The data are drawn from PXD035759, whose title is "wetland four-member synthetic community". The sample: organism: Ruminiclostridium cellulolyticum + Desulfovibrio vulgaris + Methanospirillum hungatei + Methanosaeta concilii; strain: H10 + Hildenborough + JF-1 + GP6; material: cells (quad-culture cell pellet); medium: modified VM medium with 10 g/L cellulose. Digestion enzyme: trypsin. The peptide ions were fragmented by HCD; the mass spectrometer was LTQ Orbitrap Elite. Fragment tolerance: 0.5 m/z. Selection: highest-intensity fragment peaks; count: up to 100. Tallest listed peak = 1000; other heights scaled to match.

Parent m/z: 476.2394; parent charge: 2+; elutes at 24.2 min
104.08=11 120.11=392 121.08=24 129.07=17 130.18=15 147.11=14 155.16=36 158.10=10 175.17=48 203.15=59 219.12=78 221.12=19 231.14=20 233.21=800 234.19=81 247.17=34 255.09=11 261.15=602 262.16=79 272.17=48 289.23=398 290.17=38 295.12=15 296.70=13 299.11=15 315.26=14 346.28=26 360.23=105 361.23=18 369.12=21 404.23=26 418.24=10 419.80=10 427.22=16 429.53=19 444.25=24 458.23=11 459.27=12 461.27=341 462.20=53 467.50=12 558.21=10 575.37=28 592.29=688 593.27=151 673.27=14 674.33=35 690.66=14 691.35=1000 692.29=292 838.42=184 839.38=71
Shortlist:
- LFVMGDNR [near certain, 99%]
PTMs: none
Elemental formula: C41H66N12O12S
Calculated mass: 950.4644 Da
Bond coverage: 7 of 7
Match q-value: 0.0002
Species: Ruminiclostridium cellulolyticum
Order not shown by the fragments: none
Fragment annotation: 175.17 (y1) | 289.23 (y2) | 404.23 (y3) | 461.27 (y4) | 592.29 (y5) | 691.35 (y6) | 346.28 (y6++) | 838.42 (y7) | 261.15 (b2) | 360.23 (b3) | 272.17 (y2-NH3) | 444.25 (y4-NH3) | 575.37 (y5-NH3) | 674.33 (y6-NH3) | 233.21 (a2) | 120.11 (immonium F) | 361.23 (b3 isotope) | 462.20 (y4 isotope) | 593.27 (y5 isotope) | 692.29 (y6 isotope) | 839.38 (y7 isotope)